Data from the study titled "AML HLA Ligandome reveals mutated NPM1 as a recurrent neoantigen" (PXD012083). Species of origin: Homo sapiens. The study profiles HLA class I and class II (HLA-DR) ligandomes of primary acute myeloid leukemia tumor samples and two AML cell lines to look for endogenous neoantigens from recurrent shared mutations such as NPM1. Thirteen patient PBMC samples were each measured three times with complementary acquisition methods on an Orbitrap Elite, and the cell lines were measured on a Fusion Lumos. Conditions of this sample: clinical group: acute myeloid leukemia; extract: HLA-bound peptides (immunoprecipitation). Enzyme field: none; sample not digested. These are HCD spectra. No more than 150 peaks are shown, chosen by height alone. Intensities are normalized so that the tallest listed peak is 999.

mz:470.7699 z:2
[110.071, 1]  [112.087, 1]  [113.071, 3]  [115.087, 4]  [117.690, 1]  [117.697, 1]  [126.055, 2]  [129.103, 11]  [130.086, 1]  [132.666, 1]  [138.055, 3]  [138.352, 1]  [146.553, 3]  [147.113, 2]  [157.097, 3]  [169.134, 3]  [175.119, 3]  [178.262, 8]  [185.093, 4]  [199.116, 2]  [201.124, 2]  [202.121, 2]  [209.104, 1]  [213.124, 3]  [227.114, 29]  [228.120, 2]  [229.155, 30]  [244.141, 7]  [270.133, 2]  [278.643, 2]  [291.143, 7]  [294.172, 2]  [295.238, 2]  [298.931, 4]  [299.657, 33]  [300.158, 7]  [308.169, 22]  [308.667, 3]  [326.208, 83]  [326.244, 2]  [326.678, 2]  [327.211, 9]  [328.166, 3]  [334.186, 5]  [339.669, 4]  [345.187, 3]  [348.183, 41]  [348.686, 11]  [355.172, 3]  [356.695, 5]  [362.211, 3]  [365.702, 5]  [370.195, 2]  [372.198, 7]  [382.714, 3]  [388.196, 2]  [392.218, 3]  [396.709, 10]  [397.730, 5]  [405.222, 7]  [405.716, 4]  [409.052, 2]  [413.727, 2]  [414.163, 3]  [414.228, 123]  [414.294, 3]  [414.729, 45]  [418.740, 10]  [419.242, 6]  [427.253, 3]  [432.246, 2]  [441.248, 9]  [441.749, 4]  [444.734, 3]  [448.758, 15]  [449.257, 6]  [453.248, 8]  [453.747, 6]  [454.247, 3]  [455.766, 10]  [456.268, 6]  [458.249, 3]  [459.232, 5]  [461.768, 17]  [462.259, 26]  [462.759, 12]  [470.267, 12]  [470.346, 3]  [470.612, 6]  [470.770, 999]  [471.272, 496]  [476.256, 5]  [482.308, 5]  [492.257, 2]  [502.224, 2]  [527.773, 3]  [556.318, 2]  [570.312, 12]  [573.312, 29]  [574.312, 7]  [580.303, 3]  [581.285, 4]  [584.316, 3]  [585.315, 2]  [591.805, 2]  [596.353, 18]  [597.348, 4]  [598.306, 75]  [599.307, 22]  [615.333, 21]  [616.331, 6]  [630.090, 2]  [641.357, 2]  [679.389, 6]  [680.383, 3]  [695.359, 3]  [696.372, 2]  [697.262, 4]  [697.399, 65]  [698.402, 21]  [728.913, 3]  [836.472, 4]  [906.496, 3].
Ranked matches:
1) SRTNRPPL (prob. 0.99)
Modified residues: none
Formula: C39H69N15O12
Calculated mass: 939.5250 Da
Bond coverage: 7 of 7
Protein: Large ribosomal subunit protein eL18 (RPL18, Q07020)
Organism: Homo sapiens
Stretches of unproven order: none
Peak identities: 112.087 is imm R-NH3 | 227.114 is b2-NH3+ | 228.120 is b2-NH3+ 13C | 229.155 is y2+ | 244.141 is b2+ | 299.657 is b5-NH3++ | 300.158 is b5-NH3++ 13C | 308.169 is b5++ | 308.667 is b5++ 13C | 326.208 is y3+ | 327.211 is y3+ 13C | 328.166 is b3-NH3+ | 345.187 is b3+ | 348.183 is b6-NH3++ | 348.686 is b6-NH3++ 13C | 356.695 is b6++ | 372.198 is RTN internal | 396.709 is b7-NH3++ | 405.222 is b7++ | 418.740 is y7-NH3++ | 419.242 is y7-NH3++ 13C | 427.253 is y7++ | 459.232 is b4+ | 461.768 is precursor-H2O++ | 462.259 is precursor-NH3++ | 462.759 is precursor-NH3++ 13C | 470.770 is precursor++ | 471.272 is precursor++ 13C | 482.308 is y4+ | 596.353 is y5+ | 598.306 is b5-NH3+ | 599.307 is b5-NH3+ 13C | 615.333 is b5+ | 616.331 is b5+ 13C | 679.389 is y6-H2O+ | 695.359 is b6-NH3+ | 697.399 is y6+ | 698.402 is y6+ 13C | 836.472 is y7-NH3+